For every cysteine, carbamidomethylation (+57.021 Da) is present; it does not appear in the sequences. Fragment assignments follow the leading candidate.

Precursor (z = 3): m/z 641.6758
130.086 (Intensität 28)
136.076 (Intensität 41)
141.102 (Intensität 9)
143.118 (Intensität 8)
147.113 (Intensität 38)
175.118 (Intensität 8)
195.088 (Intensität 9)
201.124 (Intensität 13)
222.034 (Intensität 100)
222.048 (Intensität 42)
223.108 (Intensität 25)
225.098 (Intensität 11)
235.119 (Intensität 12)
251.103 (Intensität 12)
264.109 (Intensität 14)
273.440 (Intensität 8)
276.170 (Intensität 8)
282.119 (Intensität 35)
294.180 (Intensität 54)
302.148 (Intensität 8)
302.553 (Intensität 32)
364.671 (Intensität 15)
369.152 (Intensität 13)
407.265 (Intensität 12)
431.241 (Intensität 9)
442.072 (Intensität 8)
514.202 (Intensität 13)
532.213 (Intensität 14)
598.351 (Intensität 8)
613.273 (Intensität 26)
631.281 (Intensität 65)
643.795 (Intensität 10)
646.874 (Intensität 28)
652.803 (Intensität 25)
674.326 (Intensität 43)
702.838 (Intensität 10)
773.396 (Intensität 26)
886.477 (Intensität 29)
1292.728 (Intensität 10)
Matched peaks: 147.113 is y1 +K, 294.180 is y2 +F, 407.265 is y3 +L, 598.351 is y10^2, 1292.728 is y11 +P, 646.874 is y11^2, 282.119 is b3 +SGH, 369.152 is b4 +S, 532.213 is b5 +Y, 631.281 is b6 +V, 364.671 is b7^2 +P, 652.803 is b12^2, 130.086 is y1-NH3, 276.170 is y2-H2O, 264.109 is b3-H2O, 514.202 is b5-H2O, 613.273 is b6-H2O, 643.795 is b12-H2O^2, 195.088 is int GH, 223.108 is int SY-CO, 225.098 is int HS, 235.119 is int PH, 251.103 is int SY, 431.241 is int VPPH, 674.326 is int PPHVQD, 136.076 is immonium Y
Proposed peptide: SGHSYVPPHVQDVLLFK
Probability correct: 99%
Chemical formula: C90H135N23O24
Matched intensity: 66%
Backbone bonds with an ion: 9 of 16
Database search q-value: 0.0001
Protein's organism: Cajanus cajan
Measured neutral mass: 1922.006 Da
Order not shown by the fragments: S1-H3, P8-D12, V13-L14

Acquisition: In terms of species, the sample is from Cajanus cajan. Leaf proteomes of pod borer susceptible Cajanus cajan and resistant wild relative Cajanus platycarpus are compared after Helicoverpa armigera herbivory. The design likely includes control and herbivore-fed leaves at time points such as 96 h. Recorded for this sample: material: leaf. Proteins were subjected to digestion with trypsin. Acquired on Q Exactive HF.